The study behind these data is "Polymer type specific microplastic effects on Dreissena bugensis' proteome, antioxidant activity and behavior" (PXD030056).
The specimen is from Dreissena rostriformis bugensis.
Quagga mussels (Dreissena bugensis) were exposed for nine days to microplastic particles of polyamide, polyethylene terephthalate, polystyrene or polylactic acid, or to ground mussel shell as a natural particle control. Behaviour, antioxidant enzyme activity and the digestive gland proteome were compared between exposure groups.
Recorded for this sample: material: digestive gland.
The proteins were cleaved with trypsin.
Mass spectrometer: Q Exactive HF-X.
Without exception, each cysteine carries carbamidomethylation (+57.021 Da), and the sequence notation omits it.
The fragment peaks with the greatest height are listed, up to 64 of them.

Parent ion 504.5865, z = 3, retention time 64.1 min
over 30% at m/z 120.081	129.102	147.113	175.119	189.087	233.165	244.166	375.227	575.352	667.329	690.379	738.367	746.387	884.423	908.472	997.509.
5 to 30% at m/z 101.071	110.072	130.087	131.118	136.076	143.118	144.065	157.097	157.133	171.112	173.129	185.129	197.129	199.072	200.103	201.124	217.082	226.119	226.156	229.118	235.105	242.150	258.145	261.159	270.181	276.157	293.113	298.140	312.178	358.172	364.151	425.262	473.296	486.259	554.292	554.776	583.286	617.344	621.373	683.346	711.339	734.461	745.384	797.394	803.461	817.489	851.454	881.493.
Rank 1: DTVAQLSNEEIHR
Confidence: very strong
Formula: C62H102N20O24 | Mass error: +0.1 ppm | Bond coverage: 8 of 12 | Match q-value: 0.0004 | Protein match: Uncharacterized protein (DPMN_145837, A0A9D4F7H9) | Location: 51-63 | Neutral mass: 1510.738 Da
Peak labels:
101.07: imm Q
110.07: imm H
175.12: y1+
189.09: a2+
199.07: b2-H2O+
217.08: b2+
298.14: b3-H2O+
312.18: y2+
425.26: y3+
554.78: y9-NH3++
683.35: y5+
797.39: y6+
884.42: y7+
997.51: y8+
Apparently also in the isolation window: NKDPQQLDSLSIR (3+), giving b3+ 358.17, y5+ 575.35, b5+ 583.29, y6+ 690.38, b6+ 711.34, y7+ 803.46